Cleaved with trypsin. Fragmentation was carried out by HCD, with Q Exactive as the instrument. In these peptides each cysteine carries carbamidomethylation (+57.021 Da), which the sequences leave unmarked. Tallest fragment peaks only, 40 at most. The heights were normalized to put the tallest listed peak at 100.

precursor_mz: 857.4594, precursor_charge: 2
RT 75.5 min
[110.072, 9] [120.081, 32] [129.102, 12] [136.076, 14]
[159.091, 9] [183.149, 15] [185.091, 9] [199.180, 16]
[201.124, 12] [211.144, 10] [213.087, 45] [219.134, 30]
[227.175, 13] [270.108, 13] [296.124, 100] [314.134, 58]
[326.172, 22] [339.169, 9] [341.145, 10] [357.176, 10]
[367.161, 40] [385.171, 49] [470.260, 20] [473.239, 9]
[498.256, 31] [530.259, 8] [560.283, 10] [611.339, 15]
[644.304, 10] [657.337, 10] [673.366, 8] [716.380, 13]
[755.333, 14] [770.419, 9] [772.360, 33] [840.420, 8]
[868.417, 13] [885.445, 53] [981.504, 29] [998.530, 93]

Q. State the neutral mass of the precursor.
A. 1712.904 Da, i.e. (m/z − 1.00728) × 2.

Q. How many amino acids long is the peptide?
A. Its length is 16 residues.

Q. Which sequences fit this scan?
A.
* DPIFGNQIIPDTAILS, 0.99

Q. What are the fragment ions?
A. y2 at 219.134, y7 at 716.380, b2 at 213.087, b3 at 326.172, b4 at 473.239, b5 at 530.259, b6 at 644.304, b7 at 772.360, b8 at 885.445, b9 at 998.530, y2-H2O at 201.124, b7-NH3 at 755.333, b8-NH3 at 868.417, b9-NH3 at 981.504, a2 at 185.091, internal-PI-CO at 183.149, internal-II-CO at 199.180, internal-PI at 211.144, internal-II at 227.175, internal-PDT-H2O at 296.124, internal-PDT at 314.134, internal-PDTA at 385.171, internal-PDTAI at 498.256, internal-PDTAIL at 611.339, internal-PIFGNQ at 657.337, Imm-F at 120.081